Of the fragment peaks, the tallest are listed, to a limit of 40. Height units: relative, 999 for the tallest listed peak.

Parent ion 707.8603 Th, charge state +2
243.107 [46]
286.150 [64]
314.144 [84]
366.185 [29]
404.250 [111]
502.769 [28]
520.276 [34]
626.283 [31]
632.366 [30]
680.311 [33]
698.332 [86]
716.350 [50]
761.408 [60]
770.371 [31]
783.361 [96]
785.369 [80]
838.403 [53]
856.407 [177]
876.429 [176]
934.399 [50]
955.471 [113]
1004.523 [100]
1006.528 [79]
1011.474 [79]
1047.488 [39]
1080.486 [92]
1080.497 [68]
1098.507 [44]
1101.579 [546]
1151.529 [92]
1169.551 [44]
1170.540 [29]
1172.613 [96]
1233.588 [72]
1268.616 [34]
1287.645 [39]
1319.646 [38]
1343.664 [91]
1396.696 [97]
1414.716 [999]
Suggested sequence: AGNAPKDEIDSAVK - near certain, 99%
Elemental formula: C59H99N17O23
Theoretical neutral mass: 1413.7100 Da
Intensity explained: 72%
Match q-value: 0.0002
Source protein: Tryptophan--tRNA ligase, cytoplasmic (Wars1, P32921)
Residues: 32-45
Measured neutral mass: 1413.706 Da
Labelled peaks:
- precursor, 1414.716
- y10, 1101.579
- y8, 876.429
- y4, 404.250
- y9, 1004.523
- y11, 1172.613
- b8, 783.361
- b12-H2O, 1151.529
- y13, 1343.664
- PKDEID internal, 698.332
- b4, 314.144
- b10, 1011.474
- b11-H2O, 1080.497
- a4, 286.150
- y7, 761.408
- b3, 243.107
- b12, 1169.551
- b11, 1098.507
- b13, 1268.616
- y6, 632.366
- y9^2, 502.769

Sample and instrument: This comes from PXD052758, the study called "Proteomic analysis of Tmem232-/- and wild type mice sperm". This sample is of Mus musculus origin. Conditions of this sample: material: sperm from caudal epididymis; time: 8 weeks old; multiplexed genotypes: Tmem232 knockout and wild type. Digestion of the proteins employed trypsin. The instrument used was timsTOF Pro. These are deconvoluted peaks, so an ion of higher charge, the precursor included, can appear at its 1+ m/z.